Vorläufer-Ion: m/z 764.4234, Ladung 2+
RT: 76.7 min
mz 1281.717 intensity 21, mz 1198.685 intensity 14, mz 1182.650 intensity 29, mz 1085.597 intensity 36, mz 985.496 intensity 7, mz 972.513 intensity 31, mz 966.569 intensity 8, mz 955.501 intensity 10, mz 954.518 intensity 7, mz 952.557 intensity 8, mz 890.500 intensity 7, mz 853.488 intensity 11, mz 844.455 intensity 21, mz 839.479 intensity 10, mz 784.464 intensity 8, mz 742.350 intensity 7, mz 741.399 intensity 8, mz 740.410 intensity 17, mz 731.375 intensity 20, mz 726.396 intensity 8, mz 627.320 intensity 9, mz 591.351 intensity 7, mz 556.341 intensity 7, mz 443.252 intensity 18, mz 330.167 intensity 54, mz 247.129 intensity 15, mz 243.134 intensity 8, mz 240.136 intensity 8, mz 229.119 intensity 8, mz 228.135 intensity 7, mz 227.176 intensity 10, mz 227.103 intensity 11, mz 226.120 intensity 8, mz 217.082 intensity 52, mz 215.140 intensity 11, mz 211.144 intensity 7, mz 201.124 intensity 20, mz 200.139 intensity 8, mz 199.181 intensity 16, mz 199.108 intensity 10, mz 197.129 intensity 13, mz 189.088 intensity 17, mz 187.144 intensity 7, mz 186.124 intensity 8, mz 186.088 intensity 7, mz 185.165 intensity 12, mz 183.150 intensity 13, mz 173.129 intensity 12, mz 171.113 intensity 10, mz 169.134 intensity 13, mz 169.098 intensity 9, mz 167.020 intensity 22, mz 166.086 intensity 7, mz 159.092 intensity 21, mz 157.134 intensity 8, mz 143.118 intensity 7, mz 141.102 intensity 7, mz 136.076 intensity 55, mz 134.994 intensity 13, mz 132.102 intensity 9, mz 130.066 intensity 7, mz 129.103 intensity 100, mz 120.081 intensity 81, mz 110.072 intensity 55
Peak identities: 330.167 [b3]; 217.082 [b2]; 1085.597 [y9]; 972.513 [y8]; 1182.650 [b10]; 844.455 [y7]; 1281.717 [b11]; 731.375 [y6]; 443.252 [b4]; 189.088 [a2]; 247.129 [y2]; 1198.685 [y10]; 229.119 [y2-H2O]; 556.341 [b5]
Proposed sequence: SELLLQIRNDVLD (prob. 0.99)
Precursor mass error: +1.2 ppm
Backbone bonds with an ion: 8 of 12
From protein: SUMO-activating enzyme subunit 1 (SAE1, Q9UBE0)
Measured neutral mass: 1526.832 Da

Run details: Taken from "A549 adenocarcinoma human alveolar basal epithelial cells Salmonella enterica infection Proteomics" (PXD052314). Species listed for the study: Escherichia coli and Homo sapiens. Sample details: strain: A549; material: cells. The peptides went into the measurement without being digested by a protease. Tandem mass spectra were obtained on Orbitrap Exploris 480 by means of HCD fragmentation.